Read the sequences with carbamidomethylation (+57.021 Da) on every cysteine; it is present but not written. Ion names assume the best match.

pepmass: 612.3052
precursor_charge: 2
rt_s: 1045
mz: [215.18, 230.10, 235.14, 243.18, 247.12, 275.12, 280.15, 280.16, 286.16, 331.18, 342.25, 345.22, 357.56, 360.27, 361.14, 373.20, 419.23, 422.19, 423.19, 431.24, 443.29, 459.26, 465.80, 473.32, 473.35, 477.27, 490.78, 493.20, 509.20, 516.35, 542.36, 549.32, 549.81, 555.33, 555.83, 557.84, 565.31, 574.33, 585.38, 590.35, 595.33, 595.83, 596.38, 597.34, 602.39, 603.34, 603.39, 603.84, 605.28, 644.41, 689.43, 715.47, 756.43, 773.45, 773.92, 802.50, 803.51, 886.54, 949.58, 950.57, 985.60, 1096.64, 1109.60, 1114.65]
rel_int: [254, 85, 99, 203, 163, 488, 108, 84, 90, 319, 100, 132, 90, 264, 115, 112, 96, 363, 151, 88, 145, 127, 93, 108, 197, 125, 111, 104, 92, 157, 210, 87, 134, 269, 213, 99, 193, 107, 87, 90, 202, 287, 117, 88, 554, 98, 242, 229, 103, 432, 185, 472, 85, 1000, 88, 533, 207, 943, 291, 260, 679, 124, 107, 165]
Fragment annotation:
- y2-H2O, 243.18
- a2, 247.12
- b2, 275.12
- y3-H2O, 342.25
- y3, 360.27
- b3, 422.19
- y4, 473.35
- b4, 509.20
- y9²⁺, 555.33
- y5-NH3, 585.38
- y5, 602.39
- b5-NH3, 605.28
- y6, 715.47
- y7, 802.50
- y7 isotope, 803.51
- y8, 949.58
- y9, 1109.60
Assignment: NCFSLELVNK
Conf.: 0.99
Modified residues: only the fixed ones
Formula: C53H86N14O17S
Precursor mass error: -4.7 ppm
Intensity explained: 33%
Source protein: Target of rapamycin complex 1 subunit KOG1 (KOG1, P38873)
Measured neutral mass: 1222.596 Da
Residues the ladder does not order: V8-K10

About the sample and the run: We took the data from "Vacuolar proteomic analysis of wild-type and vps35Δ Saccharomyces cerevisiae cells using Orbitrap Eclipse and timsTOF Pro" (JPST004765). The sample analysed here came from Saccharomyces cerevisiae. Sample conditions: strain: BY4741; material: isolated vacuoles; genotype: vps35 deletion; time: stationary phase. Digestion was done with trypsin. Expect fragment mass errors of up to 0.5 m/z.